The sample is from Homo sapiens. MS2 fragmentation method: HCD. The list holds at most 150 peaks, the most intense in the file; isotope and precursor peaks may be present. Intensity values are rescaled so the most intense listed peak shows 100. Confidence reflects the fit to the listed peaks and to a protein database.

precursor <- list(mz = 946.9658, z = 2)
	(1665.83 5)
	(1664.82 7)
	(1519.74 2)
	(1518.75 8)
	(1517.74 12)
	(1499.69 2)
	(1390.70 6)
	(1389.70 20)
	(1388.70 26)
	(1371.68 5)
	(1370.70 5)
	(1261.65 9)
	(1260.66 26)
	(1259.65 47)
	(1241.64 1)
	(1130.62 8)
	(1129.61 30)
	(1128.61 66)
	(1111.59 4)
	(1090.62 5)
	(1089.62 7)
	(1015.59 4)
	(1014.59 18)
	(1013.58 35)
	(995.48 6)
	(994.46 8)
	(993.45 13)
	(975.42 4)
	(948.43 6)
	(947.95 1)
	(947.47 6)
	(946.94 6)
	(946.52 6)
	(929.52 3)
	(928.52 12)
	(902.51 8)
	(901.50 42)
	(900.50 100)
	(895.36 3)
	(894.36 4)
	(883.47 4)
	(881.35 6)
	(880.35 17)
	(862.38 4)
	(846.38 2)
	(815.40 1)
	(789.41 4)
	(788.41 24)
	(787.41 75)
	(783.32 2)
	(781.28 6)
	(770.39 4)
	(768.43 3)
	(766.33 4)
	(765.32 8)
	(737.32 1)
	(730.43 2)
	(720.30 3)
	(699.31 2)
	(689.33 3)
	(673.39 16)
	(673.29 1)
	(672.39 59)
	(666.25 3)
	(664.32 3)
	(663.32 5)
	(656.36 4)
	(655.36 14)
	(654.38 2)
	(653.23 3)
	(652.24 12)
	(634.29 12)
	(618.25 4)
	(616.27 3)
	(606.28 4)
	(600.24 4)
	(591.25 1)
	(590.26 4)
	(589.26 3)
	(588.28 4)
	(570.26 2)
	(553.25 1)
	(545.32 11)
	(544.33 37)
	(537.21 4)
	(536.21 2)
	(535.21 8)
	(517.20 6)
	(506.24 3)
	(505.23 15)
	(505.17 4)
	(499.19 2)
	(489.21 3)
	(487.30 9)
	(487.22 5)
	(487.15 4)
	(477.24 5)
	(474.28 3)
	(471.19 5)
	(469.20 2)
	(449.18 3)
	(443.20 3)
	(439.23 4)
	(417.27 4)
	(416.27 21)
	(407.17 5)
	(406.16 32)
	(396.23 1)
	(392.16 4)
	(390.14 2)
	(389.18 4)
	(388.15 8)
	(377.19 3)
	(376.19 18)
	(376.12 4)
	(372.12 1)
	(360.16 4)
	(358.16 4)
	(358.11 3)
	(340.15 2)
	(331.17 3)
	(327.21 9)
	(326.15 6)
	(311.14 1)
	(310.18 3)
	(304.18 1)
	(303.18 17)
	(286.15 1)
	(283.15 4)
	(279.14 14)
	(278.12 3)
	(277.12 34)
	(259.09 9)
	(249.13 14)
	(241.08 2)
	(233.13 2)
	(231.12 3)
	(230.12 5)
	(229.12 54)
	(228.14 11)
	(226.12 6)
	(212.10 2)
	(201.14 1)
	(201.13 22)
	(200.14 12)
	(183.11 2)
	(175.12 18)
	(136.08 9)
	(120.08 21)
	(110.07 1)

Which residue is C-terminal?
Arginine (R)

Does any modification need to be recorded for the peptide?
Negative.

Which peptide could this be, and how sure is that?
#1 VEFEEMDILDQGALQR	99%

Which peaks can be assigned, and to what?
120.08 is imm F; 175.12 is y1+; 201.13 is a2+; 229.12 is b2+; 230.12 is b2+ 13C; 249.13 is internal-EF-CO; 277.12 is internal-EF; 278.12 is internal-EF 13C; 286.15 is y2-NH3+; 303.18 is y2+; 304.18 is y2+ 13C; 358.11 is internal-EMD-H2O; 360.16 is internal-MDI; 372.12 is internal-EEM-H2O; 376.12 is internal-EMD; 376.19 is b3+; 377.19 is b3+ 13C; 388.15 is internal-EFE-H2O; 390.14 is internal-EEM; 406.16 is internal-EFE; 407.17 is internal-EFE 13C; 416.27 is y3+; 417.27 is y3+ 13C; 477.24 is a4+; 487.22 is b4-H2O+; 487.30 is y4+; 489.21 is internal-EMDI; 505.17 is internal-EEMD; 505.23 is b4+; 506.24 is b4+ 13C; 535.21 is internal-EFEE; 536.21 is internal-EFEE 13C; 537.21 is internal-FEEM; 544.33 is y5+; 616.27 is b5-H2O+; 655.36 is y6-NH3+; 656.36 is y6-NH3+ 13C; 672.39 is y6+; 673.39 is y6+ 13C; 737.32 is a6+; 765.32 is b6+; 770.39 is y7-NH3+; 787.41 is y7+; 788.41 is y7+ 13C; 789.41 is y7+ 13C2; 880.35 is b7+; 881.35 is b7+ 13C; 883.47 is y8-NH3+; 900.50 is y8+; 901.50 is y8+ 13C; 902.51 is y8+ 13C2; 975.42 is b8-H2O+; 1013.58 is y9+; 1014.59 is y9+ 13C; 1015.59 is y9+ 13C2; 1111.59 is y10-NH3+; 1128.61 is y10+; 1129.61 is y10+ 13C; 1130.62 is y10+ 13C2; 1241.64 is y11-H2O+; 1259.65 is y11+; 1260.66 is y11+ 13C; 1370.70 is y12-H2O+; 1371.68 is y12-NH3+; 1388.70 is y12+; 1389.70 is y12+ 13C; 1390.70 is y12+ 13C2; 1517.74 is y13+; 1518.75 is y13+ 13C; 1519.74 is y13+ 13C2; 1664.82 is y14+; 1665.83 is y14+ 13C

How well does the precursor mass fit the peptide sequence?
Error in ppm: +9.8 (calculated m/z 946.9566).